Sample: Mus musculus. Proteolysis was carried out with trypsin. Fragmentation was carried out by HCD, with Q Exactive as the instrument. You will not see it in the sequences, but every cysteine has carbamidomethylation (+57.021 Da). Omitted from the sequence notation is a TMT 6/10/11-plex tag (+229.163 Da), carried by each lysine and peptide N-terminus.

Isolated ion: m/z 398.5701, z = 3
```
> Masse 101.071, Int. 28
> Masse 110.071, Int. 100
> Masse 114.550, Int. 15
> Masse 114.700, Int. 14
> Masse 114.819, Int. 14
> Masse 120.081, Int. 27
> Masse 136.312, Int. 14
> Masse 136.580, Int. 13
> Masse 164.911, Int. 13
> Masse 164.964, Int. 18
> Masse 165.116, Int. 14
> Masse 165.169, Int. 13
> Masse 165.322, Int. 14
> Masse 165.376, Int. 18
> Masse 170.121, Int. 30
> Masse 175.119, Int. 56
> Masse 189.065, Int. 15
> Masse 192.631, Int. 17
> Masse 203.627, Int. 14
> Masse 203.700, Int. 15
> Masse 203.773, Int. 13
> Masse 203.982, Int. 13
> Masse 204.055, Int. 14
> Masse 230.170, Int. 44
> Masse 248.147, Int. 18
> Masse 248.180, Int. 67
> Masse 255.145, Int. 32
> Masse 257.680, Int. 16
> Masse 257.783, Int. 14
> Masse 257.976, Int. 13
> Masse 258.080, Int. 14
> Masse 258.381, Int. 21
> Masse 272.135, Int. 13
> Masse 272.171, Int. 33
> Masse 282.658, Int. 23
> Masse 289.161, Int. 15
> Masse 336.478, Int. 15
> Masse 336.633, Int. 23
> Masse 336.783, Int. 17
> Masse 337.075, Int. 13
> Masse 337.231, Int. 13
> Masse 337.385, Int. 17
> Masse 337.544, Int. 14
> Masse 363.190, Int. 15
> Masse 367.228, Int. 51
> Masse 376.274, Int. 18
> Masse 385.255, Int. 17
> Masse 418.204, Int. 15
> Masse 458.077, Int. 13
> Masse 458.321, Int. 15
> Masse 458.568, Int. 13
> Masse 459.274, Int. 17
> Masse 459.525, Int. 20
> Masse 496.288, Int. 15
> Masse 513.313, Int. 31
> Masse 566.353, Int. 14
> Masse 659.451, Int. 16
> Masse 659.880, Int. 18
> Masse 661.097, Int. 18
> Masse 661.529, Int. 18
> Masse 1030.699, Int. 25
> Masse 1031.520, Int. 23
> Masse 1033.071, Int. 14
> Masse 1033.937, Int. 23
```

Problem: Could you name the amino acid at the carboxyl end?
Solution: R, that is, arginine.

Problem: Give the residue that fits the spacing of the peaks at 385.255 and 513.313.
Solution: The match is glutamine (Q): gap 128.058, residue mass 128.059.

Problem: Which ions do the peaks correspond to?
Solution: imm Q = 101.071, imm H = 110.071, y1+ = 175.119, intact tag = 230.170, b2++ = 248.147, y2-NH3+ = 255.145, y2+ = 272.171, b3-H2O++ = 282.658, b1+ = 367.228, y3+ = 385.255, y4-NH3+ = 496.288, y4+ = 513.313

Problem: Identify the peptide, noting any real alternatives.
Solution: HQSVQLPR [high, 99%]

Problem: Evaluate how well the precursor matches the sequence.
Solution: The calculated value is m/z 398.5699, and the resulting error is +0.4 ppm.

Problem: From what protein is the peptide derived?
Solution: Polypyrimidine tract-binding protein 1 (Ptbp1, P17225), residues 435 to 442.

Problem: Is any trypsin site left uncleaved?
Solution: The peptide contains none.

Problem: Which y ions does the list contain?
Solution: y1, y2, y3 and y4.